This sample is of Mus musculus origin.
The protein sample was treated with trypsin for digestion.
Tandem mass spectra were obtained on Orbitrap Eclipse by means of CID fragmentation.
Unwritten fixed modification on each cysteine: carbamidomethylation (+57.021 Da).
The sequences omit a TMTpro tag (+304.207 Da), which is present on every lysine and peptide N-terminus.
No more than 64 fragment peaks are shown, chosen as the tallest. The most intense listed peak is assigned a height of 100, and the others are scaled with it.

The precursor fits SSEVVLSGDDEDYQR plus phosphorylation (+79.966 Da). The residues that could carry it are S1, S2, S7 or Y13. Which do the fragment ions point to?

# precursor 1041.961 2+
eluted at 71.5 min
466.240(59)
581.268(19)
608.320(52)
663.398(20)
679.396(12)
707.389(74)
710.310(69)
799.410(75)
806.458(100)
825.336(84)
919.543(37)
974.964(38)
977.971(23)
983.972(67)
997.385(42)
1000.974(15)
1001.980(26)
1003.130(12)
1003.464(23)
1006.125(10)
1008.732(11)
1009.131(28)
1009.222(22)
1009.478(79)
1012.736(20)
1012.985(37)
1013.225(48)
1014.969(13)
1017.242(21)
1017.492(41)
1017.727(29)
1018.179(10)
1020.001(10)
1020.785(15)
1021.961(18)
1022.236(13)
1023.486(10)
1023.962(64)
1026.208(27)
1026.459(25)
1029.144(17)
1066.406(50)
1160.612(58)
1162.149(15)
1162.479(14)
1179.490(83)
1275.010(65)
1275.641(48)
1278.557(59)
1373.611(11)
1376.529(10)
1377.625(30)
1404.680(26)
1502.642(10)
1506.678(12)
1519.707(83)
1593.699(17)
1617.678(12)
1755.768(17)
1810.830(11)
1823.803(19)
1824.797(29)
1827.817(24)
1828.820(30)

The site is S7, and the peptide is written SSEVVLS(ph)GDDEDYQR. Judged by b3+ at 608.320, b4+ at 707.389 and b5+ at 806.458, the fit is to S7 and not to S2. A modification at S7 accounts for b3+ at 608.320, b4+ at 707.389 and b5+ at 806.458, whereas one at S1 does not. Compatible with y3+ at 466.240, y5+ at 710.310 and y6+ at 825.336: S7. Not compatible: Y13.

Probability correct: 0.99
Assignments: 466.24 y3+, 581.27 y4+, 710.31 y5+, 825.34 y6+, 997.39 y8+, 1376.53 y11+, 608.32 b3+, 707.39 b4+, 806.46 b5+, 919.54 b6+, 1373.61 b10+, 1617.68 b12+, 1066.41 y9-H3PO4+, 1179.49 y10-H3PO4+, 1278.56 y11-H3PO4+, 1377.63 y12-H3PO4+, 1506.68 y13-H3PO4+, 1593.70 y14-H3PO4+, 1160.61 b9-H3PO4+, 1275.64 b10-H3PO4+, 1404.68 b11-H3PO4+, 1519.71 b12-H3PO4+, 1810.83 b14-H3PO4+, 679.40 a4+